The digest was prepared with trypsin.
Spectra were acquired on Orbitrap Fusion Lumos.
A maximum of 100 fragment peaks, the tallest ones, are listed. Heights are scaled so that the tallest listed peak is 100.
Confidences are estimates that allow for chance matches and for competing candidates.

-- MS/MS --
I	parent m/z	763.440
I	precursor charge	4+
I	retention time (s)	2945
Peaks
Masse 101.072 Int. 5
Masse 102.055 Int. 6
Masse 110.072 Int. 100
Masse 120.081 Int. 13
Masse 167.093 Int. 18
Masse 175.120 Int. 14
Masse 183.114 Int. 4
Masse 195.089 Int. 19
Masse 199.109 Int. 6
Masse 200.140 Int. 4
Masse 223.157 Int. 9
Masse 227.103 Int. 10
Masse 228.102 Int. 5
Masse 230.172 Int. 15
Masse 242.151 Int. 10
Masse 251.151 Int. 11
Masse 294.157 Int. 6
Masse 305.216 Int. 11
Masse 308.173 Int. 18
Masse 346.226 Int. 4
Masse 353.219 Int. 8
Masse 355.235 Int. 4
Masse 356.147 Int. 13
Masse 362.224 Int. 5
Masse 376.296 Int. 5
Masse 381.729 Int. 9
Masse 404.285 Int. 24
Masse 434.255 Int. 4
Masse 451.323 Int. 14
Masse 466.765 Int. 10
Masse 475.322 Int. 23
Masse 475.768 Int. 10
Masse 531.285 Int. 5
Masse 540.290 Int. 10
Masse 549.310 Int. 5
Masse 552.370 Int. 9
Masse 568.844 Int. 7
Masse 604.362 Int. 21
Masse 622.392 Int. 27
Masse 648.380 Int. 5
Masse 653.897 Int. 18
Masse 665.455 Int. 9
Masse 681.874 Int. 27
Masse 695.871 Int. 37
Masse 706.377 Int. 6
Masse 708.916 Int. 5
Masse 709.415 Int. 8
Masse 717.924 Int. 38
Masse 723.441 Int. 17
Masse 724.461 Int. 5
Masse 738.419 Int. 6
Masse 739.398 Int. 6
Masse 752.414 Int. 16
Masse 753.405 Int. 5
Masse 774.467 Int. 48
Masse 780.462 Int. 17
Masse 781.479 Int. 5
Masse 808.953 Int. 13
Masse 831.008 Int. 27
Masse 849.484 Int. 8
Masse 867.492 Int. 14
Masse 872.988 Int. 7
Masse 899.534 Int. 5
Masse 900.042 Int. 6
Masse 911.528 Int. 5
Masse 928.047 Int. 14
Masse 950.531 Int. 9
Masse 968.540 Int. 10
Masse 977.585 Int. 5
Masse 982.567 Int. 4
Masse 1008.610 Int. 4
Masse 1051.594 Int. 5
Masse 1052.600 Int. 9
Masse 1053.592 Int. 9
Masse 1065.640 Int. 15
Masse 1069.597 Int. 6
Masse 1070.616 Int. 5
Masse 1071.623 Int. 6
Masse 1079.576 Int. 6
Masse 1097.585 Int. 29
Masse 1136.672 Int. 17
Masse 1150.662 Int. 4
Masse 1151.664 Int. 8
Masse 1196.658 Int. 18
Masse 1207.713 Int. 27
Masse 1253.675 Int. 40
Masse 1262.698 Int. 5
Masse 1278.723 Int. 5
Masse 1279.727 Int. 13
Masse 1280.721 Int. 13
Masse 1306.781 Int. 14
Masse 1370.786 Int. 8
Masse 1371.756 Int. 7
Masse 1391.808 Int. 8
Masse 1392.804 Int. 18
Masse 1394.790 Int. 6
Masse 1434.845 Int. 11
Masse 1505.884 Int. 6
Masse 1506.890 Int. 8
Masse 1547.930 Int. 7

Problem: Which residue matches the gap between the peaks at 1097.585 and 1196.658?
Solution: A gap of 99.073 fits valine (V), residue mass 99.068.

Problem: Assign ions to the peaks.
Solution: 175.120 = y1 | 1008.610 = y6 | 1065.640 = y7 | 1136.672 = y8 | 568.844 = y8^2 | 1207.713 = y9 | 604.362 = y9^2 | 1306.781 = y10 | 653.897 = y10^2 | 1434.845 = y11 | 717.924 = y11^2 | 1547.930 = y12 | 774.467 = y12^2 | 831.008 = y13^2 | 899.534 = y14^2 | 928.047 = y15^2 | 977.585 = y16^2 | 404.285 = b1 | 475.322 = b2 | 622.392 = b3 | 723.441 = b4 | 780.462 = b5 | 867.492 = b6 | 968.540 = b7 | 1097.585 = b8 | 1196.658 = b9 | 1253.675 = b10 | 695.871 = b11^2 | 752.414 = b12^2 | 808.953 = b13^2 | 872.988 = b14^2 | 708.916 = y11-H2O^2 | 709.415 = y11-NH3^2 | 849.484 = b6-H2O | 950.531 = b7-H2O | 1079.576 = b8-H2O | 1069.597 = a8 | 167.093 = int. GH-CO | 195.089 = int. GH | 223.157 = int. HL-CO | 242.151 = int. IQ | 251.151 = int. HL | 294.157 = int. VGH | 308.173 = int. GHL | 355.235 = int. LIQ | 101.072 = imm(Q) | 102.055 = imm(E) | 110.072 = imm(H) | 120.081 = imm(F) | 305.216 = intact tag | 900.042 = y14^2 iso1

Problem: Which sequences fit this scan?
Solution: [+304.2071]-VAFTGSTEVGHLIQVAAGSSNLK[+304.2071]R
Confidence: 99%
Close rivals: none in contention